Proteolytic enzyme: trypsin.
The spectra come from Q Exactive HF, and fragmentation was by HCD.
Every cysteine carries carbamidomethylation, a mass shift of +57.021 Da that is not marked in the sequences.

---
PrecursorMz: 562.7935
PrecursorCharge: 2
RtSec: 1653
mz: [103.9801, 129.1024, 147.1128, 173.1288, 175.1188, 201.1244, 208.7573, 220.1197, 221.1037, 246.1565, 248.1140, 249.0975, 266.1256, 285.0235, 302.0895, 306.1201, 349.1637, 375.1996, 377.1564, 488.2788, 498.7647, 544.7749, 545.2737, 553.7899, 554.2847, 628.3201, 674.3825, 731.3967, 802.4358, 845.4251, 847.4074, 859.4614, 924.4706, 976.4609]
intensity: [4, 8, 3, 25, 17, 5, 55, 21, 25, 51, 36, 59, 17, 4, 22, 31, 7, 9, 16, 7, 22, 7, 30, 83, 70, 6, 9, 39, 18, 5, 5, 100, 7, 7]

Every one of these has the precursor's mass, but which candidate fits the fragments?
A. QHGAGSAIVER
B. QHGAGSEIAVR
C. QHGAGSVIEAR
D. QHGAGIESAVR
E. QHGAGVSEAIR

Answer: C (QHGAGSVIEAR).

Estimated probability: 99%
Labelled peaks:
y1: 175.1188
y2: 246.1565
y3: 375.1996
y4: 488.2788
y6: 674.3825
y7: 731.3967
y8: 802.4358
y9: 859.4614
y10(2+): 498.7647
b2: 266.1256
b2-H2O: 248.1140
b2-NH3: 249.0975
b3-NH3: 306.1201
b4-NH3: 377.1564
p-H2O(2+): 553.7899
p-NH3(2+): 554.2847